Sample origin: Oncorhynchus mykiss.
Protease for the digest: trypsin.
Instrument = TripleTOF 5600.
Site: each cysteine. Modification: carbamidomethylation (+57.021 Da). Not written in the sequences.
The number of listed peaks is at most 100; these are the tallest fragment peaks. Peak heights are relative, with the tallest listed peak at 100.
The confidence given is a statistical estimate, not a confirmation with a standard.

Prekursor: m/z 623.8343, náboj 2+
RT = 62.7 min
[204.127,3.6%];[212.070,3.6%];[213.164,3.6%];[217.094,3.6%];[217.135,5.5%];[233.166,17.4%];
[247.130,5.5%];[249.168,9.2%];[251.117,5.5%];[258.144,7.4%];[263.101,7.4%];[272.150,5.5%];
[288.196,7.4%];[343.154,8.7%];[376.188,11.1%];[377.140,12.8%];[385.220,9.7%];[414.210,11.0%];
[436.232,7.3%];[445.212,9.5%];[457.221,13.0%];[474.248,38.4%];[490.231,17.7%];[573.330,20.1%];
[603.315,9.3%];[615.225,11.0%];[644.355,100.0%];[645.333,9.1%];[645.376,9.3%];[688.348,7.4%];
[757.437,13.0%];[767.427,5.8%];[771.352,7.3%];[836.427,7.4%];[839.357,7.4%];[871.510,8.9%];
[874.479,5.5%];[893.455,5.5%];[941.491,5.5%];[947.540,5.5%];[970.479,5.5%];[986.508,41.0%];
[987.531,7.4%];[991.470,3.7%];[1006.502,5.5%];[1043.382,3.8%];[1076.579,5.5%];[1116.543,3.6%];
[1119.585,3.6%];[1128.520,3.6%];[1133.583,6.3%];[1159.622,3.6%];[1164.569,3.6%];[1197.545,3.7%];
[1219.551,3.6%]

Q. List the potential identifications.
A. LFDNIAVPMAR [secure, 99%]

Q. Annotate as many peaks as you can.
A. y4+ (474.248); y6+ (644.355); y7+ (757.437); y9+ (986.508); y10+ (1133.583); b3+ (376.188); b4+ (490.231); b5+ (603.315); y4-NH3+ (457.221); y10-NH3+ (1116.543); a2+ (233.166); int. FD (263.101)

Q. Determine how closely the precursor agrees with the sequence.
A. Expected m/z 623.8343; deviation +0.1 ppm.

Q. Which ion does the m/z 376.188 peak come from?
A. m/z 376.188 is assigned as b3+, that is, the first 3 residues (LFD), charge 1+.

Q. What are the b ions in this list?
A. b3, b4 and b5.